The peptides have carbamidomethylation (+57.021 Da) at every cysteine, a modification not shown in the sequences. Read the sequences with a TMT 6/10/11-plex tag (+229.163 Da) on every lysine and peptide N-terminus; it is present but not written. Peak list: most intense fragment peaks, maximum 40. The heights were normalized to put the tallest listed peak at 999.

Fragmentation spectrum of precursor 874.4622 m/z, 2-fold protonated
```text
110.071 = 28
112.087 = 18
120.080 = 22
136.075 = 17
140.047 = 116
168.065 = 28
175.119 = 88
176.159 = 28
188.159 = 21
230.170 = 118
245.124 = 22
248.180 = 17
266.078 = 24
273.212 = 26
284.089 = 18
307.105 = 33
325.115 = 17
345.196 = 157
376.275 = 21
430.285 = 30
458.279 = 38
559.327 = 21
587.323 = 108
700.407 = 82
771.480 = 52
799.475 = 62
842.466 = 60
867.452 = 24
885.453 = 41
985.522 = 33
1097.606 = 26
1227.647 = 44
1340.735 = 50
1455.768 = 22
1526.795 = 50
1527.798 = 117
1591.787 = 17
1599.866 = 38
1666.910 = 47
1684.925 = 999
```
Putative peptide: DIELVM(+15.99)QQANVSR
Match confidence: almost certain, 99%
Competing matches: none found
Modifications: oxidation on M6
Chemical formula: C70[13C]4H127N20[15N]O25S
Theoretical neutral mass: 1746.9137 Da
Share of listed intensity explained: 33%
Bond coverage: 6 of 12
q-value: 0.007
Protein: NAC-A/B domain-containing protein (NEMVEDRAFT_v1g240229, A7RRQ8)
Organism: Nematostella vectensis
Stretches of unproven order: M6-S12
Peak annotations: y(1) = 175.119; b(1) = 345.196; b(2) = 458.279; b(3) = 587.323; b(4) = 700.407; b(5) = 799.475; y(2)-NH3 = 245.124; y(8)-CH4SO = 885.453; y(10)-CH4SO = 1097.606; a(2) = 430.285; a(3) = 559.327; a(5) = 771.480; precursor-CH4SO^2 = 842.466; immonium R-NH3 = 112.087; tag ion = 230.170

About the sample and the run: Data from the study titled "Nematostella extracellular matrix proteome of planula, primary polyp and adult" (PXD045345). The material is from Nematostella vectensis. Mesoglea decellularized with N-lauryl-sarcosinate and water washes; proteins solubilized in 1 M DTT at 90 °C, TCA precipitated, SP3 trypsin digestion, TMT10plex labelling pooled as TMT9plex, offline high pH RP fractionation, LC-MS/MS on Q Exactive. Conditions of this sample: material: decellularized mesoglea (extracellular matrix). Proteins were digested with trypsin. Recorded on Q Exactive.